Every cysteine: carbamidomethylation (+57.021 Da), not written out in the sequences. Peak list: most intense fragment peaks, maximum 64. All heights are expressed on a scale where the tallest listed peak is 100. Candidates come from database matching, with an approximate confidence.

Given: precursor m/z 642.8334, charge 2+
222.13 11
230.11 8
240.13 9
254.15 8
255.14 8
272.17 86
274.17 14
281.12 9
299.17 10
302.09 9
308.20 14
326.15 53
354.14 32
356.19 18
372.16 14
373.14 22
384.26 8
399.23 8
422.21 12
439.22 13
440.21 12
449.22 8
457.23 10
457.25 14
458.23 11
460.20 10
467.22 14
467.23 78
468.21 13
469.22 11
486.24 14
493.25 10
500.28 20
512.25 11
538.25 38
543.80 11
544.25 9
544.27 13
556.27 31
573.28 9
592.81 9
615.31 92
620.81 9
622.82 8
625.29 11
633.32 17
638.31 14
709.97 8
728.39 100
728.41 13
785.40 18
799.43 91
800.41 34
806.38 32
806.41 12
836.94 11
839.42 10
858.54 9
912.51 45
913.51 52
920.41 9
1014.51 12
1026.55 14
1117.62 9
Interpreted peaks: none made
Assignment: not identified
A peptide near this m/z would explain some peaks: EGANLALDIDPR (2+, m/z 642.33): y2 272.17, y4 500.28, b6 556.27, y5 615.31, y6 728.39, y7 799.43, y8 912.51, y9 1026.55

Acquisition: The analysed material came from Caulobacter vibrioides NA1000. Experimental condition: strain: NA1000; medium: PYE. For digestion, trypsin was used. Mass spectrometer used: timsTOF Pro.